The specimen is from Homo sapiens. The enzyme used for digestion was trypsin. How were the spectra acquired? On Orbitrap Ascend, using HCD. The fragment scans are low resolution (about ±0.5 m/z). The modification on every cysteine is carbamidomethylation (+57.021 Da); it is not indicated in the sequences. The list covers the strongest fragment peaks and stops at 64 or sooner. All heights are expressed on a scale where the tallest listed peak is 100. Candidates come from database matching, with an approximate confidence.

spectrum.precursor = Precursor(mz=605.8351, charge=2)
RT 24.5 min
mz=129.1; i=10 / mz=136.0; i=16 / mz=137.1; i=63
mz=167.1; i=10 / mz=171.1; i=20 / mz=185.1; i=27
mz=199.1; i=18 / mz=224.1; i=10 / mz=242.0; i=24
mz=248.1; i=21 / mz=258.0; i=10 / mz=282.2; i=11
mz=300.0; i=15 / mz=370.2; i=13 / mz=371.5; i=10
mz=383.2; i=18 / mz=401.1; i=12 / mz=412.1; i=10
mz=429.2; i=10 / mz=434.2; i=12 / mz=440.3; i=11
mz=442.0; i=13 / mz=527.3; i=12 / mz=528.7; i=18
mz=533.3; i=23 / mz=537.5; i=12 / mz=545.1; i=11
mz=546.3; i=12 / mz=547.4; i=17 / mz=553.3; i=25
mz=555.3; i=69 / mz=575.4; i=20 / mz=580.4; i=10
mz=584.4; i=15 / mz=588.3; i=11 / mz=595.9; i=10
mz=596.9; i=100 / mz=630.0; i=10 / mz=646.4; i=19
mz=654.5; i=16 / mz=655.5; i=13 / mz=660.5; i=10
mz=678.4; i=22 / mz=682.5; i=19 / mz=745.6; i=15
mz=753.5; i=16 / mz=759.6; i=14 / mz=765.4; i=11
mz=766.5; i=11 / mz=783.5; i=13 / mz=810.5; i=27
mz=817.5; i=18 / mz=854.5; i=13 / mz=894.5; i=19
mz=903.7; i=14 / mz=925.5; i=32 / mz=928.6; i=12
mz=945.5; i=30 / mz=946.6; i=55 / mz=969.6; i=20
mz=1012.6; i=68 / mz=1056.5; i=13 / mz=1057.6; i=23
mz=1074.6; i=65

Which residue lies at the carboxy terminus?
K, lysine.

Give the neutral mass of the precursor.
By the relation M = (m/z − 1.00728) × 2, M is 1209.656 Da.

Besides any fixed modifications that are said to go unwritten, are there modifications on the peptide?
Yes. The peptide carries the following: a heavy SILAC label on K1 and a heavy SILAC label on K10.

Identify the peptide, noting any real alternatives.
K[+8.0142]EDALLYQSK[+8.0142] (confidence 99%)

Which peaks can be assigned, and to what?
137.1,y1-H2O
248.1,b2-H2O
370.2,y3
434.2,b4-H2O
533.3,y4
547.4,b5-H2O
596.9,parent-H2O++
646.4,y5
660.5,b6-H2O
678.4,b6
945.5,y8
969.6,b8
1056.5,b9
1057.6,y9-NH3
1074.6,y9